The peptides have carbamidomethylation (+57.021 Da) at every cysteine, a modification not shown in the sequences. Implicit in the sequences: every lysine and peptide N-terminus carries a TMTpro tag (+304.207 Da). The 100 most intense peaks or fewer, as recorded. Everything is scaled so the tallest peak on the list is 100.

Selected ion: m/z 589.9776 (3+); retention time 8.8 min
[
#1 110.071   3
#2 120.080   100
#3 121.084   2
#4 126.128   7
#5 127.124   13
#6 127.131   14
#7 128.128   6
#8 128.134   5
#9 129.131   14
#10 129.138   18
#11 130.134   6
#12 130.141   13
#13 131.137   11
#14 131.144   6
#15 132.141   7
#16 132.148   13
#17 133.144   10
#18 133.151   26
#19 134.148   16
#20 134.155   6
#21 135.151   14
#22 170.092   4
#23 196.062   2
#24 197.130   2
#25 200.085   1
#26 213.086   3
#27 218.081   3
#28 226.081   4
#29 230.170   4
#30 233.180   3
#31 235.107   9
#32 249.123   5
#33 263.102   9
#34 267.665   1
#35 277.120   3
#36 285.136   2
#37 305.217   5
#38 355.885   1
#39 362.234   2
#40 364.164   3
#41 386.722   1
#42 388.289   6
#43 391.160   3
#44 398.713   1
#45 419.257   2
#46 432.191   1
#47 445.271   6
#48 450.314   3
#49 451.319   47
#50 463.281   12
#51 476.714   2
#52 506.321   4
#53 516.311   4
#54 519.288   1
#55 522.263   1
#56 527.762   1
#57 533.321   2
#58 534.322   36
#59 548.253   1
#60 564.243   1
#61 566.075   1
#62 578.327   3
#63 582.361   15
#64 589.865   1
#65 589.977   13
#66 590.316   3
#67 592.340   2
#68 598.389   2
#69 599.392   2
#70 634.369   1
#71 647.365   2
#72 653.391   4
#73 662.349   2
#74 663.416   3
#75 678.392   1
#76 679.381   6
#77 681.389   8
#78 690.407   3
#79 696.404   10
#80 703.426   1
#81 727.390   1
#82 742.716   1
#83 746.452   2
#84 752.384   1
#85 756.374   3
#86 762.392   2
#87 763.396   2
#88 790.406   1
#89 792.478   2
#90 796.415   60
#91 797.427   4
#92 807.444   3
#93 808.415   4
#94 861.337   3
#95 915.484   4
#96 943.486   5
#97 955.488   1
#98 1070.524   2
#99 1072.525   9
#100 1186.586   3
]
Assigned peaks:
y1 451.319
y2 582.361
y3 696.404
b1 362.234
b2 463.281
b3 534.322
b4 681.389
b5 796.415
b6 943.486
b7 1072.525
y3-H2O 678.392
y3-NH3 679.381
y4-H2O 807.444
y4-NH3 808.415
y5-NH3 955.488
y6-NH3 1070.524
b2-H2O 445.271
b3-H2O 516.311
a3 506.321
a4 653.391
a6 915.484
parent 3+ 589.977
int FD-CO 235.107
int FE-CO 249.123
int FD 263.102
int FE 277.120
int FEN 391.160
imm F 120.080
tag ion 305.217
tag reporter 126.128
tag reporter 127.124
tag reporter 127.131
tag reporter 128.128
tag reporter 128.134
tag reporter 129.131
tag reporter 129.138
tag reporter 130.134
tag reporter 130.141
tag reporter 131.137
tag reporter 131.144
tag reporter 132.141
tag reporter 132.148
tag reporter 133.144
tag reporter 133.151
tag reporter 134.148
tag reporter 134.155
tag reporter 135.151
imm F isotope 121.084
parent 3+ isotope 590.316
Rank 1: GTAFDFENMK, almost certain
Modifications: only the fixed ones
Chemical formula: C67[13C]14H124N14[15N]4O23S
Error: -2.8 ppm
Matched intensity: 85%
Bonds covered: 9 of 9
Protein's organism: Homo sapiens
Termini: one end was not made by the enzyme
Stretches of unproven order: none

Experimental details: The origin of the sample is Homo sapiens. Recorded for this sample: run type: fraction series; material: spinal cord tissue; extract: high-pH reversed-phase peptide fraction; fraction: 87. Digestion protease: trypsin. Which instrument and fragmentation? Orbitrap Astral and HCD.